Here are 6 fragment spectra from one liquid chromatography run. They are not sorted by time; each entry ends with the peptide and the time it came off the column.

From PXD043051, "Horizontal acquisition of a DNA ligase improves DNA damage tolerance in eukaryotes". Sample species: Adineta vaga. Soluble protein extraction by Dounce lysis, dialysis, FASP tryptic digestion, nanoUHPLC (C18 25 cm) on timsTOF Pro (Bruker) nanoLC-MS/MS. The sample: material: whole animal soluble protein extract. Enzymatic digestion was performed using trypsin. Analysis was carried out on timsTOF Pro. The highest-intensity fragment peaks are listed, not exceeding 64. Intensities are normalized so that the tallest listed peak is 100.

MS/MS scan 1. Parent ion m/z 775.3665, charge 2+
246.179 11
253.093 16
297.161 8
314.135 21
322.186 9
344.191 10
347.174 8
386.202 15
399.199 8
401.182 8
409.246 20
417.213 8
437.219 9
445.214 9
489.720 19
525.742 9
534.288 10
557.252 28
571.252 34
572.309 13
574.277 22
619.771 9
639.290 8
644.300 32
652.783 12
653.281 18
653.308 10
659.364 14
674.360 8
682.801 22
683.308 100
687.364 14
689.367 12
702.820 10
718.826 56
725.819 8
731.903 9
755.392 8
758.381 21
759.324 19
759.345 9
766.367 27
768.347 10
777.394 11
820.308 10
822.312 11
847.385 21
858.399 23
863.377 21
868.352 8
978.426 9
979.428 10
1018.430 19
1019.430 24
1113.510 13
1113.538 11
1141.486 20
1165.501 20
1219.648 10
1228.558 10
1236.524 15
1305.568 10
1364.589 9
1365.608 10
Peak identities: 246.179 (y2), 253.093 (int(HD)), 322.186 (b3), 409.246 (y3), 437.219 (b4), 489.720 (b8(2+)), 571.252 (b9(2+)), 572.309 (y4), 574.277 (b5), 652.783 (b10(2+)), 653.281 (b10(2+) M+1), 659.364 (a6), 683.308 (y10(2+)), 687.364 (b6), 718.826 (y11(2+)), 766.367 (p-H2O(2+)), 847.385 (b7), 863.377 (y6), 978.426 (b8), 979.428 (b8 M+1), 1113.510 (y8), 1141.486 (b9), 1228.558 (y9), 1365.608 (y10)
Likeliest peptide: IAHDHIC[Carbamidomethyl]MYYVK, firm, 99%
RT (min): 29.2

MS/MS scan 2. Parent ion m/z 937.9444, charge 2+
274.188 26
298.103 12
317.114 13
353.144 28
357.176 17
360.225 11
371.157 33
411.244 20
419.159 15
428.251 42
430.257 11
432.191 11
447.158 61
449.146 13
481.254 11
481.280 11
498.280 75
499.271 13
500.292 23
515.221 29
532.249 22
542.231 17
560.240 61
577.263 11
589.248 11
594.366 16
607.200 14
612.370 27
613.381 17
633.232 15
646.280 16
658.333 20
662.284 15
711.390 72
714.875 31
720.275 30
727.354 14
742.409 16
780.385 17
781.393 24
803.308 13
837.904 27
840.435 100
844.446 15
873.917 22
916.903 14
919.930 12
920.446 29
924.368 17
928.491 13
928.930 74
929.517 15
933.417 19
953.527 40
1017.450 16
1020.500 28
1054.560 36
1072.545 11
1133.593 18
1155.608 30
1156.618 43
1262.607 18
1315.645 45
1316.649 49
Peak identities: 274.188 (y2), 298.103 (b3-H2O), 357.176 (int(IEN)), 411.244 (y3), 419.159 (a4), 447.158 (b4), 481.254 (y4-NH3), 498.280 (y4), 532.249 (a5), 542.231 (b5-H2O), 560.240 (b5), 658.333 (y11(2+)), 711.390 (y6), 714.875 (y12(2+)), 720.275 (b6), 780.385 (y13(2+)), 803.308 (b7-H2O), 837.904 (y14(2+)), 840.435 (y7), 928.930 (p-H2O(2+)), 953.527 (y8), 1017.450 (b9-H2O), 1054.560 (y9), 1155.608 (y10), 1315.645 (y11), 1316.649 (y11 M+1)
Likeliest peptide: EADMLC[Carbamidomethyl]TTIENVSHVR, firm, 99%
RT (min): 62.1

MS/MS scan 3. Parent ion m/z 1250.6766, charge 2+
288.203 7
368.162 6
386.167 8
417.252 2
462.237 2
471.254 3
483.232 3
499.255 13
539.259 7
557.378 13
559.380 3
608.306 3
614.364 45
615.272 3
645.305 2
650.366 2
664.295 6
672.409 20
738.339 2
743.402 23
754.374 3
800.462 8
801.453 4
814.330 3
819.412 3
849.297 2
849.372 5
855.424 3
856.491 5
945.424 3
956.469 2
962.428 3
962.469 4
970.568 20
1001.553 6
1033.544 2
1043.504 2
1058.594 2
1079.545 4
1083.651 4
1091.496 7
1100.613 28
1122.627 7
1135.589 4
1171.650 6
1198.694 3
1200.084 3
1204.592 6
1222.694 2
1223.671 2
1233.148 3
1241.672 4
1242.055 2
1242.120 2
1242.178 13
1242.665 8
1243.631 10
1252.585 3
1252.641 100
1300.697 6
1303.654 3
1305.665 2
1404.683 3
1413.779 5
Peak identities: 288.203 (y2), 386.167 (b3), 462.237 (int(SFLN)), 471.254 (a4), 499.255 (b4), 557.378 (y5), 672.409 (y6), 754.374 (b7), 800.462 (y7), 855.424 (b8), 956.469 (b9), 970.568 (y9), 1001.553 (y19(2+)), 1043.504 (b10), 1083.651 (y10), 1241.672 (p-H2O(2+)), 1303.654 (b12)
Likeliest peptide: EQQIGPTTTSFLNIGLQN[Deamidated]GVLLR, firm, 99%
RT (min): 92.6

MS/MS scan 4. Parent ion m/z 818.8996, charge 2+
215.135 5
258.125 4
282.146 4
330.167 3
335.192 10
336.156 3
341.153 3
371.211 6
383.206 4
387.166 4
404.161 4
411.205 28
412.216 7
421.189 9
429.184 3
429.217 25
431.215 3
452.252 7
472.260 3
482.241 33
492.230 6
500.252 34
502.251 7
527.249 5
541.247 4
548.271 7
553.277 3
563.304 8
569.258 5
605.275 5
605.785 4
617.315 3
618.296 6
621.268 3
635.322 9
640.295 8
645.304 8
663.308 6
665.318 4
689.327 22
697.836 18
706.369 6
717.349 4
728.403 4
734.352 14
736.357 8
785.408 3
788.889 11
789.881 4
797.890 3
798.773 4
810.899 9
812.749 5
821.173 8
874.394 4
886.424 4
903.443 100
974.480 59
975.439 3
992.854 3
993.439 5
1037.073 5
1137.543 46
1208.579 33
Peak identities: 258.125 (int(WA)), 335.192 (y3), 371.211 (int(LWA)), 411.205 (b3-H2O), 421.189 (int(WAY)), 429.217 (b3), 482.241 (b4-H2O), 500.252 (b4), 563.304 (y5), 569.258 (int(PNEN[Deamidated]L)), 635.322 (a5), 645.304 (b5-H2O), 663.308 (b5), 689.327 (y12-NH3(2+)), 697.836 (y12(2+)), 734.352 (b6), 886.424 (y8-NH3), 903.443 (y8), 974.480 (y9), 1137.543 (y10), 1208.579 (y11)
Likeliest peptide: ELWAYAPNEN[Deamidated]LSTK, good, 95%
RT (min): 60.3

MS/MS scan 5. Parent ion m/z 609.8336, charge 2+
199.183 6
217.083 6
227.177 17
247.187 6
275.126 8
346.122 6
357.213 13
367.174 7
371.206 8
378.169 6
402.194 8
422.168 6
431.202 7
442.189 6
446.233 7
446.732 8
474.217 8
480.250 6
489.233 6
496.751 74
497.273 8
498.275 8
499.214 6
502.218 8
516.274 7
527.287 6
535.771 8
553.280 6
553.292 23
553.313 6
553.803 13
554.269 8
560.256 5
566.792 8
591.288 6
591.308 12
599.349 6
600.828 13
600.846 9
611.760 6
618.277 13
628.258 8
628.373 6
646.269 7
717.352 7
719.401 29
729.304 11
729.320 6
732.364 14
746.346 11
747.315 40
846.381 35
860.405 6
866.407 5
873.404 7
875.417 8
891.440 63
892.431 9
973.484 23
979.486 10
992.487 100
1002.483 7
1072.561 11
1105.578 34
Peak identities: 199.183 (a2), 217.083 (int(SE)), 227.177 (b2), 357.213 (y3-H2O), 446.233 (y8(2+)), 496.751 (y9(2+)), 553.292 (y10(2+)), 591.308 (y5), 600.828 (p-H2O(2+)), 628.373 (b6), 719.401 (y6), 891.440 (y8), 973.484 (b9), 992.487 (y9), 1072.561 (b10), 1105.578 (y10)
Likeliest peptide: ILTGDKSEEVK, firm, 99%
RT (min): 12.0

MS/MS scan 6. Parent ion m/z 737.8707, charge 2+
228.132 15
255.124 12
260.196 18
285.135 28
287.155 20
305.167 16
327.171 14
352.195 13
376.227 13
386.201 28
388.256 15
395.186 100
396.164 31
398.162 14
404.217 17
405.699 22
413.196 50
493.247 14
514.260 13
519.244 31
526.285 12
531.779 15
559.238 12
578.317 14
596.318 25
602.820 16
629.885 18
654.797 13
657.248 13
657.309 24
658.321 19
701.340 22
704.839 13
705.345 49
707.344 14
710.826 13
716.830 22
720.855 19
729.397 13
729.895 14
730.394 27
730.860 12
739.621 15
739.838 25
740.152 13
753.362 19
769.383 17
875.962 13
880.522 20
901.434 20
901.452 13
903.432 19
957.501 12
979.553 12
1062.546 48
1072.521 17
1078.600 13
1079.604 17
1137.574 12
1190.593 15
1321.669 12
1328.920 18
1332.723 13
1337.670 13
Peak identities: 285.135 (b2), 386.201 (y3-H2O), 395.186 (b3-H2O), 396.164 (b3-NH3), 404.217 (y3), 413.196 (b3), 519.244 (y4), 531.779 (y9(2+)), 657.309 (b5), 705.345 (y6), 753.362 (b6-NH3), 1062.546 (y9), 1190.593 (y10), 1337.670 (y11)
Likeliest peptide: HFQPFISVDEQK, firm, 99%
RT (min): 42.5